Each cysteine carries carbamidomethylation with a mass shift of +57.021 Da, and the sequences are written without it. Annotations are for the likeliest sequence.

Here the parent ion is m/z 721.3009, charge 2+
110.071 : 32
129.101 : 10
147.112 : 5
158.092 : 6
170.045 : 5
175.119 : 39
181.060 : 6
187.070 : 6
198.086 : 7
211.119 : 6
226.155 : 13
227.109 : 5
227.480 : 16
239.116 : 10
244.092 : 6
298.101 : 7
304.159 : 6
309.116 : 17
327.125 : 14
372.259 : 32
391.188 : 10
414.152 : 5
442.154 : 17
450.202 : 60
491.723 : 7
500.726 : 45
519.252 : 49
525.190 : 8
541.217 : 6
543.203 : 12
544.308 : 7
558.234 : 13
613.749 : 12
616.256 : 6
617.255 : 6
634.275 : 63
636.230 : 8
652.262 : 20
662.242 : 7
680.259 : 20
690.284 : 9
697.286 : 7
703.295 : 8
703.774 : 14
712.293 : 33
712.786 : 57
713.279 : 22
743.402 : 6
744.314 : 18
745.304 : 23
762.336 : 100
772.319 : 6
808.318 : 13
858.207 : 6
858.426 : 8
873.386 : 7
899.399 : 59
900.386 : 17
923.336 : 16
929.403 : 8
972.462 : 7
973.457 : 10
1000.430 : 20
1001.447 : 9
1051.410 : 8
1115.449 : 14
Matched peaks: 762.336 is y(6), 634.275 is y(5), 450.202 is y(7)^2, 899.399 is y(7), 712.786 is precursor-17^2, 519.252 is y(4), 500.726 is y(8)^2, 175.119 is y(1), 712.293 is precursor-18^2, 110.071 is imm H, 745.304 is y(6)-17, 680.259 is b(6), 1000.430 is y(8), 652.262 is a(6), 744.314 is y(6)-18, 442.154 is b(4), 309.116 is b(3)-18, 923.336 is b(8), 1115.449 is y(9), 327.125 is b(3), 558.234 is y(9)^2, 808.318 is b(7), 613.749 is y(10)-17^2, 543.203 is b(5), 391.188 is y(3), 525.190 is b(5)-18, 1051.410 is b(9), 662.242 is b(6)-18, 491.723 is y(8)-18^2, 181.060 is b(2)-18, 158.092 is y(1)-17, 617.255 is y(5)-17, 616.256 is y(5)-18, 244.092 is internal QD, 304.159 is y(2)
Candidate sequences:
- [-17.0265]-QSQDTHQDQSER - secure, 99%
Modifications: cyclisation to pyroglutamate on the N-terminus | Chemical formula: C55H84N20O26 | Error: +0.5 ppm | Explained intensity: 74% | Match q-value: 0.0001 | Protein match: Repetin (RPTN, A0A3Q1M4I0) | Residues: 140-151 | Taxon: Bos taurus | Neutral mass: 1440.587 Da

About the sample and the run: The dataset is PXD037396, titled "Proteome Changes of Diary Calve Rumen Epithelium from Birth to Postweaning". Sampled organism(s): Bos taurus. Recorded for this sample: strain: Holstein; material: rumen epithelium. Proteins were cut into peptides with trypsin. Acquired on Q Exactive HF with HCD.